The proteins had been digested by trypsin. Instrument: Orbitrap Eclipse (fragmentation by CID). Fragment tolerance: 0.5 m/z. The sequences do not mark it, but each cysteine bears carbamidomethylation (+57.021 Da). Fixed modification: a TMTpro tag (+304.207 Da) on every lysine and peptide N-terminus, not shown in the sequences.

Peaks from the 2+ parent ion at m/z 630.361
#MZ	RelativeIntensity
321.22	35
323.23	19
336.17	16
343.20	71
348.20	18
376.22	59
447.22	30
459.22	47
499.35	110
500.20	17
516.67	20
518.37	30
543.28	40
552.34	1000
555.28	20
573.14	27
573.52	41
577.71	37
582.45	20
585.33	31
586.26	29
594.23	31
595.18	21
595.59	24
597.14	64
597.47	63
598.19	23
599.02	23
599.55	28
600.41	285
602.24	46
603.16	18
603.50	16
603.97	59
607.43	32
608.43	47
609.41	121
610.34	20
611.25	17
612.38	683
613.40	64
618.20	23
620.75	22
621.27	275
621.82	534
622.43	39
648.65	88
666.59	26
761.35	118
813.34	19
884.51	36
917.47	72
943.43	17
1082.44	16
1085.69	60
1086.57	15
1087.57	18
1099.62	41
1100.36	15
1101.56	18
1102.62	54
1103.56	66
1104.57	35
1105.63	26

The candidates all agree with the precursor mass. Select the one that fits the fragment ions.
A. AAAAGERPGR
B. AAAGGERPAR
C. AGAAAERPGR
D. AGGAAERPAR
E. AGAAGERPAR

B: AAAGGERPAR.

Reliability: very strong
Peak identities:
ion	m/z
y3	343.20
b1	376.22
b2	447.22
y4	499.35
y4 isotope	500.20
b3	518.37
p-H2O²⁺	621.82
b6	761.35
y9	884.51
b7	917.47
b9	1085.69
b9 isotope	1086.57